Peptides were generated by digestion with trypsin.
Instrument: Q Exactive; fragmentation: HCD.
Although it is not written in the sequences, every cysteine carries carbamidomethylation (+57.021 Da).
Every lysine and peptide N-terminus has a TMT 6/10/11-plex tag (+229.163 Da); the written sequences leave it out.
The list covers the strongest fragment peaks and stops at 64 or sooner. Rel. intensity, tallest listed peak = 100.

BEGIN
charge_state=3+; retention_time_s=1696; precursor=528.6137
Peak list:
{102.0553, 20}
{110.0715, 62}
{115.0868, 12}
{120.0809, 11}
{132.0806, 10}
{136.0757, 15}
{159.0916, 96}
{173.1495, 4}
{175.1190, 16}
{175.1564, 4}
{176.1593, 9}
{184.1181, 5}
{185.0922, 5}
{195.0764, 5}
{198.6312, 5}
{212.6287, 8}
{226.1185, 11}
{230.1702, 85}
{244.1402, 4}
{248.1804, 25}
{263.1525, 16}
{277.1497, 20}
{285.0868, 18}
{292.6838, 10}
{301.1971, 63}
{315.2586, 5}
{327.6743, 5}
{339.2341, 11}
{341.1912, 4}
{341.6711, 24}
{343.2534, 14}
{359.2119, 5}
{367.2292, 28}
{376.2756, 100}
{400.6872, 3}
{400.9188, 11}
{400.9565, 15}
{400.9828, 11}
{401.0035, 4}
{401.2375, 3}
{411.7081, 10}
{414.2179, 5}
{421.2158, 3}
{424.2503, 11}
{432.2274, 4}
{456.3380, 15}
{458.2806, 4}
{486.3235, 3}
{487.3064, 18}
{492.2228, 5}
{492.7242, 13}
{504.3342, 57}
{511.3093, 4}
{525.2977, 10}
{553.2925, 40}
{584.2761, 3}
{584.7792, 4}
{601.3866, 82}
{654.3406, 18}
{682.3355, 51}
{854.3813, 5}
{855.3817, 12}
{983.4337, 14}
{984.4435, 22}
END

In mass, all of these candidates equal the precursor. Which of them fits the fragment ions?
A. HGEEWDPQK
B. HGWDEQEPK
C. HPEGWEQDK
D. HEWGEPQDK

A
For the b and y ions, the match counts are 14 for A, 5 for B, 3 for C and 3 for D.

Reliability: very strong, 99%
Peaks accounted for: 102.06 E immonium | 110.07 H immonium | 159.09 W immonium | 184.12 b1++ | 212.63 b2++ | 226.12 internal PQ | 230.17 cleaved tag | 277.15 b3++ | 292.68 y3-NH3++ | 301.20 y3++ | 339.23 a1+ | 341.67 b4++ | 367.23 b1+ | 376.28 y1+ | 424.25 b2+ | 486.32 y2-H2O+ | 487.31 y2-NH3+ | 492.22 b6++ | 504.33 y2+ | 525.30 a3+ | 553.29 b3+ | 601.39 y3+ | 654.34 a4+ | 682.34 b4+ | 983.43 b6+